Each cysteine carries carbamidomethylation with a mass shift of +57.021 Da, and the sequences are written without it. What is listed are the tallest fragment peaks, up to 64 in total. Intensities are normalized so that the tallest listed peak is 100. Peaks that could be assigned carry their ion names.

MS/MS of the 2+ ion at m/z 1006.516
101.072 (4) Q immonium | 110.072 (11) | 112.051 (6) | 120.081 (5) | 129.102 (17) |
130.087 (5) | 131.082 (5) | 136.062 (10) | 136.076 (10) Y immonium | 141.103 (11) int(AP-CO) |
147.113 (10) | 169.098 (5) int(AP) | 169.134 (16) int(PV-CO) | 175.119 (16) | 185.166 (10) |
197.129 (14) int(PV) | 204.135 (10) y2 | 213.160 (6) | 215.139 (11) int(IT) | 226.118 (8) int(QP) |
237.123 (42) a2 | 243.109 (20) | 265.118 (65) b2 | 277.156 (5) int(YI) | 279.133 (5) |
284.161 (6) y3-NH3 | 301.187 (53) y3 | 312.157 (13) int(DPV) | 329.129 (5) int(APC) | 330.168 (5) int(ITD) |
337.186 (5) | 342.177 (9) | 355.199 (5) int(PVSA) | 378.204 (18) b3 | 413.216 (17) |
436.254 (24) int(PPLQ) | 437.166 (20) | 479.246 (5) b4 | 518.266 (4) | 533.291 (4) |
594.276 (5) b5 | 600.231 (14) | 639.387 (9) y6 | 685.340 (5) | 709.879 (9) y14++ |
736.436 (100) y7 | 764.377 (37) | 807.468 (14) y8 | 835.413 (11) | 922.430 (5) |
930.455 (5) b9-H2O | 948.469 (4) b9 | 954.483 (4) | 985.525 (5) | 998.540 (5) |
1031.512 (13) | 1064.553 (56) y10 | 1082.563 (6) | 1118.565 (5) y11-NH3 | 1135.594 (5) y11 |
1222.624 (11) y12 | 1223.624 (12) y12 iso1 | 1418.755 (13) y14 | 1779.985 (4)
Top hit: TYITDPVSAPCAPPLQPKG
Chance of being right: 99%
Modified residues: only the fixed ones
Calculated mass: 2011.0085 Da
Backbone bonds with an ion: 12 of 18
Source protein: Lipoma-preferred partner (LPP, Q93052)
Residues: 354-372
Organism: Homo sapiens

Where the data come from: The sample material stems from Homo sapiens. Experimental condition: run type: fraction series; strain: MHCC97H; material: cells; health: hepatocellular carcinoma; method: Q Exactive, data-dependent LC-MS/MS. Fragmentation technique: HCD.